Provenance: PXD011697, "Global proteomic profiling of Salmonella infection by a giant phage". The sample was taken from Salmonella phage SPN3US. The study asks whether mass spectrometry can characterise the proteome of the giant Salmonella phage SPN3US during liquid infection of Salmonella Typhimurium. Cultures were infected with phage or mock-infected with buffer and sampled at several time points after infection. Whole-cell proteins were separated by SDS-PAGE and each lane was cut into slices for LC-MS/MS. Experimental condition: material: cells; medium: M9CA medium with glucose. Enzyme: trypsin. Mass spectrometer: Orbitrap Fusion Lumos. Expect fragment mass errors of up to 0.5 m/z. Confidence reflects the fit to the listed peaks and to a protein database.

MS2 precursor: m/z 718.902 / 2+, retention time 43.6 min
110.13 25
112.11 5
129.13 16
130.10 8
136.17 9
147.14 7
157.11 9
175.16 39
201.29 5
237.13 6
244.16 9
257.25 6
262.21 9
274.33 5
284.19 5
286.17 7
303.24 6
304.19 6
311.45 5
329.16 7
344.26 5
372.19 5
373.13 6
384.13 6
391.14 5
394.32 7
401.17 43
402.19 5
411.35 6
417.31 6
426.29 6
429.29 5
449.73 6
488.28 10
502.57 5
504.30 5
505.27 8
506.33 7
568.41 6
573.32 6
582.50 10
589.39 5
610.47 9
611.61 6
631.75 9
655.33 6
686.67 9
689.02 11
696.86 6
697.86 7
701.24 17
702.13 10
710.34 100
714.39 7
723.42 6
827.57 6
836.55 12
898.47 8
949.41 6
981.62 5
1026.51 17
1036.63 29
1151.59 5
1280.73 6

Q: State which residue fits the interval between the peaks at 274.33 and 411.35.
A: Gap: 137.02 | Match: histidine (H) | Residue mass: 137.06

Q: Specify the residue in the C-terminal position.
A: R, that is, arginine.

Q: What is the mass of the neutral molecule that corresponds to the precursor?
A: The neutral mass is 1435.789 Da, from (m/z − 1.00728) × 2.

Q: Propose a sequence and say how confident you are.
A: REDSILLAQHVR
Estimated confidence: 0.99
Runners-up: -

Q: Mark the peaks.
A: immonium H at 110.13; a1 at 129.13; y1-H2O at 157.11; y1 at 175.16; y2-NH3 at 257.25; y2 at 274.33; b2 at 286.17; a3 at 373.13; b3-NH3 at 384.13; y3-NH3 at 394.32; b3 at 401.17; b3 isotope at 402.19; y3 at 411.35; b4 at 488.28; a5 at 573.32; b10^2 at 582.50; y5 at 610.47; prec-H2O^2 at 710.34; b6 at 714.39; y6 at 723.42; b7 at 827.57; y7 at 836.55; b8 at 898.47; b9 at 1026.51; y9 at 1036.63; y10 at 1151.59; y11 at 1280.73

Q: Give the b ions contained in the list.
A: b2, b3, b4, b6, b7, b8, b9 and b10.